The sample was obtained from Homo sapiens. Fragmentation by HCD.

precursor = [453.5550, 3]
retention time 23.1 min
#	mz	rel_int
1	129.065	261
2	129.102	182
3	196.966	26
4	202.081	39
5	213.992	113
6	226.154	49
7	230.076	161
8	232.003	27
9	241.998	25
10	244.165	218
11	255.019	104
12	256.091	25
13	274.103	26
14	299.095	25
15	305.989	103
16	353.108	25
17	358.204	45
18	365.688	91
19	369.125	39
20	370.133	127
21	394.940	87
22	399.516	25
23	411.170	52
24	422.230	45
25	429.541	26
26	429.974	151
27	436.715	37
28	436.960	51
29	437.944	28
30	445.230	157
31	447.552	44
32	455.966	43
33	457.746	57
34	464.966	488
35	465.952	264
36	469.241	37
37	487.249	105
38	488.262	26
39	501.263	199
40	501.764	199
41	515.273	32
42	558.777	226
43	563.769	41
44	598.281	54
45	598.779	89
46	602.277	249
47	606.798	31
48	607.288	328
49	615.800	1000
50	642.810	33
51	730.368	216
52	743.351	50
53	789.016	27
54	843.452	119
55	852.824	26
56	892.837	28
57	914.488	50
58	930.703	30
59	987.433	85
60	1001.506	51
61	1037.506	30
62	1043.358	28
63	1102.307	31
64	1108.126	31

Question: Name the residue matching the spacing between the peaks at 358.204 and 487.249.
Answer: Difference 129.045, in line with glutamate (E) (residue mass 129.043).

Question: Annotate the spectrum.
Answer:
244.165	y2
358.204	y3
487.249	y4
602.277	y5
730.368	y6
365.688	y6++
843.452	y7
422.230	y7++
914.488	y8
457.746	y8++
501.263	y9++
558.777	y10++
615.800	y11++
129.065	b2
129.102	y1-H2O
226.154	y2-H2O
469.241	y4-H2O
606.798	y11-H2O++
607.288	y11-NH3++
642.810	y12-NH3++
447.552	parent-H2O+++
202.081	ND-CO internal
230.076	ND internal
256.091	DSA-H2O internal
274.103	DSA internal
501.764	y9++ isotope

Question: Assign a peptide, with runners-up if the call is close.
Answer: GANDSALKDENPK
Reliability: confident, 99%

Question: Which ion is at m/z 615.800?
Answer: The annotation at m/z 615.800 is y11++, which stands for the last 11 residues (NDSALKDENPK), charge 2+.

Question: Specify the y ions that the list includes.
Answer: y2, y3, y4, y5, y6, y7, y8, y9, y10 and y11.

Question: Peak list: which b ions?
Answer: b2.

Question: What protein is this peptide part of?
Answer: Isoamyl acetate-hydrolyzing esterase 1 homolog (IAH1, Q2TAA2), residues 87 to 99.